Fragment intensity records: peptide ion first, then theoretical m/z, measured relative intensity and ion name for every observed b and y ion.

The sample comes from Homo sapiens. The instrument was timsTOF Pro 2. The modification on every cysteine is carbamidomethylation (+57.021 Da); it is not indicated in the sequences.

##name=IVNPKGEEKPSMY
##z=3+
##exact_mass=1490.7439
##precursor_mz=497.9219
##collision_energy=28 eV
313.12 0.47 (y2) / 400.15 0.22 (y3) / 497.21 0.43 (y4) / 498.28 0.38 (b9 2+) / 534.76 0.47 (y9 2+) / 583.28 1.00 (y10 2+) / 625.30 0.19 (y5) / 640.30 0.46 (y11 2+)
655.84 0.32 (b12 2+) / 689.84 0.83 (y12 2+) / 754.34 0.46 (y6) / 867.46 0.17 (b8) / 883.39 0.28 (y7) / 940.41 0.34 (y8) / 995.55 0.16 (b9) / 1068.50 0.26 (y9)
1165.56 0.03 (y10)
$$$$

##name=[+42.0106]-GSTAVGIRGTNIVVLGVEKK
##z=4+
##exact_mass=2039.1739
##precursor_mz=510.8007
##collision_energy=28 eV
275.21 0.15 (y2) / 280.67 0.24 (y5 2+) / 337.22 0.25 (y6 2+) / 404.25 0.80 (y3) / 503.32 0.12 (y4) / 528.78 0.30 (b11 2+) / 549.85 0.03 (y10 2+) / 560.34 1.00 (y5)
585.32 0.09 (b12 2+) / 634.85 0.67 (b13 2+) / 673.42 0.46 (y6) / 684.39 0.45 (b14 2+) / 740.93 0.18 (b15 2+) / 769.44 0.16 (b16 2+) / 772.49 0.13 (y7) / 784.43 0.23 (b8)
818.97 0.20 (b17 2+) / 871.56 0.06 (y8) / 984.65 0.13 (y9) / 1056.54 0.04 (b11)
$$$$

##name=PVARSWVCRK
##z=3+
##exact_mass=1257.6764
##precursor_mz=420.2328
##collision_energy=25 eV
281.66 0.04 (y4 2+) / 303.21 0.02 (y2) / 349.19 0.07 (b6 2+) / 398.73 0.04 (b7 2+) / 418.22 0.03 (y6 2+) / 424.27 0.05 (b4) / 463.24 0.03 (y3) / 478.74 0.04 (b8 2+)
496.27 0.04 (y7 2+) / 511.30 0.05 (b5) / 531.78 0.66 (y8 2+) / 562.31 0.08 (y4) / 581.32 1.00 (y9 2+) / 697.38 0.05 (b6) / 748.39 0.05 (y5) / 796.45 0.03 (b7)
835.42 0.06 (y6) / 991.53 0.03 (y7)
$$$$

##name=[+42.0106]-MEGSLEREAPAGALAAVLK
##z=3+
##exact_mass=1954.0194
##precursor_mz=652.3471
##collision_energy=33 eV
260.20 0.22 (y2) / 303.10 0.51 (b2) / 359.27 0.11 (y3) / 360.12 0.16 (b3) / 423.19 0.44 (b7 2+) / 430.30 0.22 (y4) / 447.15 0.31 (b4) / 455.79 1.00 (y10 2+)
501.34 0.38 (y5) / 560.24 0.26 (b5) / 571.76 0.49 (b10 2+) / 614.42 0.30 (y6) / 633.88 0.22 (y13 2+) / 671.31 0.22 (b13 2+) / 685.46 0.26 (y7) / 698.40 0.38 (y14 2+)
742.48 0.40 (y8) / 754.94 0.31 (y15 2+) / 798.46 0.35 (y16 2+) / 813.52 0.21 (y9) / 826.97 0.70 (y17 2+) / 845.38 0.10 (b7) / 891.49 0.42 (y18 2+) / 910.57 0.82 (y10)
974.42 0.42 (b8) / 981.61 0.19 (y11) / 1045.46 0.56 (b9) / 1213.55 0.24 (b11) / 1341.61 0.26 (b13)
$$$$